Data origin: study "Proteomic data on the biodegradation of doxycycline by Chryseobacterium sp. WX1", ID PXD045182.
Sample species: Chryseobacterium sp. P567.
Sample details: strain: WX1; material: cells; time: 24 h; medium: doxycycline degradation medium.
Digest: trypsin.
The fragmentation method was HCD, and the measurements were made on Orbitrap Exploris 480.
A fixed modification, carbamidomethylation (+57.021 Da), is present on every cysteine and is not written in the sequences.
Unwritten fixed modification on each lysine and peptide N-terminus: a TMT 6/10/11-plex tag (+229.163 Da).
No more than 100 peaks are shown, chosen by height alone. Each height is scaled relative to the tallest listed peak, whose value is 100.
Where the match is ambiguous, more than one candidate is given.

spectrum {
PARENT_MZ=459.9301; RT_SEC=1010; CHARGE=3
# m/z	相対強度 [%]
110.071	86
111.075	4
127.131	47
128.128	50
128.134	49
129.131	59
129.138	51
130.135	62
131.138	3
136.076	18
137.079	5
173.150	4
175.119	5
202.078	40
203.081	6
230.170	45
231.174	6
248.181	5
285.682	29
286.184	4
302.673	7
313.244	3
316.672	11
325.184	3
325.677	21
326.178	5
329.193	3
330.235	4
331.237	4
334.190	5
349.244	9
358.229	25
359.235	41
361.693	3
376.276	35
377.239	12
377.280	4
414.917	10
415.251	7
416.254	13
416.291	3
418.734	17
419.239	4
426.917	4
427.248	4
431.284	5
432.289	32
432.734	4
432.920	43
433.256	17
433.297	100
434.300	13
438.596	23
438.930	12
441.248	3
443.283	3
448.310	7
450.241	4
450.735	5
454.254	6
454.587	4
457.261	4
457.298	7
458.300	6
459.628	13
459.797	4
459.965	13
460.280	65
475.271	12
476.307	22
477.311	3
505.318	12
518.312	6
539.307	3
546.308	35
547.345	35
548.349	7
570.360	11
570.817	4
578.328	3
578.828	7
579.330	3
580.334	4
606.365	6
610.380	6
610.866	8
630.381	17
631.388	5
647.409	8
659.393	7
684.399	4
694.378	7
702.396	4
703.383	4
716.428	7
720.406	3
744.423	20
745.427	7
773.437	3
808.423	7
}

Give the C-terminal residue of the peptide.
It is lysine (K).

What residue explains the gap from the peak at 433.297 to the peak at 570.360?
The interval measures 137.063 and matches histidine (H), residue mass 137.059.

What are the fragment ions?
y1: 376.276
y2: 433.297
y3: 570.360
y3(2+): 285.682
y4: 684.399
b1: 377.239
b2: 476.307
b3: 547.345
b4: 694.378
b5: 808.423
y4-NH3(2+): 334.190
b4-CH4SO: 630.381
b5-CH4SO: 744.423
a1: 349.244
a2: 448.310
p-CH4SO(3+): 438.596
p-NH3(3+): 454.254
immonium H: 110.071
tag ion: 230.170
reporter ion: 127.131
reporter ion: 128.128
reporter ion: 128.134
reporter ion: 129.131
reporter ion: 129.138
reporter ion: 130.135
reporter ion: 131.138
immonium H+i: 111.075
tag ion+i: 231.174
y3(2+)+i: 286.184
y1+i: 377.280
y2+i: 434.300
p-CH4SO(3+)+i: 438.930
p-NH3(3+)+i: 454.587
b2+i: 477.311
b3+i: 548.349
b4-CH4SO+i: 631.388
b5-CH4SO+i: 745.427

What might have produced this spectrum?
1) FVAM[+15.9949]NHGK (confidence 0.99)

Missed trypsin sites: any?
Zero missed sites.

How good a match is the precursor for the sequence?
Computed m/z 459.9286, giving +3.2 ppm error.